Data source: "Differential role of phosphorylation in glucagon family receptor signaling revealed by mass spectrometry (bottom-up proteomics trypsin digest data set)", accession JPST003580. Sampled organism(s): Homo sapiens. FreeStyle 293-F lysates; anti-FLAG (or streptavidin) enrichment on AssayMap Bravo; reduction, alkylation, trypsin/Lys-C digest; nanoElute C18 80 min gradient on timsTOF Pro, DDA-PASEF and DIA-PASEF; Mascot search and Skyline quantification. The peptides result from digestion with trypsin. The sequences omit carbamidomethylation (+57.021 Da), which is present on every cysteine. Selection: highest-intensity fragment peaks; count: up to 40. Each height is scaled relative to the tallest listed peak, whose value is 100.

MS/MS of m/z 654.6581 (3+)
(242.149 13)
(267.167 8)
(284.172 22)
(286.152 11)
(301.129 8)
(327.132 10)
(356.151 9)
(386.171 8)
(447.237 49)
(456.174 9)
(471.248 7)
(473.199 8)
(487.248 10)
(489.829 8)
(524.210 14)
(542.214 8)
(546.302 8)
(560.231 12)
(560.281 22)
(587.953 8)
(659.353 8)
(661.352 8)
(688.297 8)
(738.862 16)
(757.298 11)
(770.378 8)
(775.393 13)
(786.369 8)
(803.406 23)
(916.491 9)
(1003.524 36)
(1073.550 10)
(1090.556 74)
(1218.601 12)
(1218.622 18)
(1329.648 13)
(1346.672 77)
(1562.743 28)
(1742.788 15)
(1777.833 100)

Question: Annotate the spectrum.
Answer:
284.172 y2 +HK
447.237 y3 +Y
546.302 y4 +V
803.406 y6 +QE
916.491 y7 +L
1003.524 y8 +S
1090.556 y9 +S
1218.601 y10 +Q
1346.672 y12 +GA
1562.743 y14 +SE
1777.833 y17 +GSA
242.149 b3 +AIG
487.248 b6 +SAS
786.369 y6-NH3
1329.648 y12-NH3
301.129 YH internal

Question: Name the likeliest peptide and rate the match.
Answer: AIGSASEGAQSSLQEVYHK 99%

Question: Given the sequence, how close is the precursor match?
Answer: Compared with the calculated m/z (654.6570), the error amounts to +1.8 ppm.